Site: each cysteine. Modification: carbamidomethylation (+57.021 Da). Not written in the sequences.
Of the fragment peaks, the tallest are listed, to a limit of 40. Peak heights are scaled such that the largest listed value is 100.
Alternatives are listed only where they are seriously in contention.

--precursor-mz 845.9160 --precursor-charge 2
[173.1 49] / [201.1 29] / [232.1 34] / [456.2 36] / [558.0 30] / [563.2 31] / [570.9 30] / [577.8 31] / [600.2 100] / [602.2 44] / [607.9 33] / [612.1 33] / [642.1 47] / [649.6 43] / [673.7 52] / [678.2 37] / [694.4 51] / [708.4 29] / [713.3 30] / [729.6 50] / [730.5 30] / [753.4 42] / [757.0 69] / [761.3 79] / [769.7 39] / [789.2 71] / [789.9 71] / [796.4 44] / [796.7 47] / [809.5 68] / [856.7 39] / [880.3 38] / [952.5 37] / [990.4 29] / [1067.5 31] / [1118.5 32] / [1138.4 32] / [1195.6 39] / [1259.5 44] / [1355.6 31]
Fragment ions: 173.1 a2, 201.1 b2, 456.2 y4, 600.2 y6, 713.3 y7, 1259.5 y13
Leading candidate: SIACGADGVM(+15.99)IGSPIAR (confidence 90%)
Theoretical neutral mass: 1689.8178 Da
Precursor error: -0.2 ppm
Matched intensity: 17%
Source protein: IMP dehydrogenase subunit (Tery_3306, Q10ZB2)
Residues: 105-121
Order not fixed by the main ion series: S1-I2, A3-C4, G5-M10, G12-S13, P14-R17

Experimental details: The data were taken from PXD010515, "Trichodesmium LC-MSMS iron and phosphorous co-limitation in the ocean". Species sampled: Trichodesmium erythraeum IMS101. Proteolysis was carried out with trypsin. Mass spectrometer: Orbitrap Fusion. The fragment scans are low resolution (about ±0.5 m/z).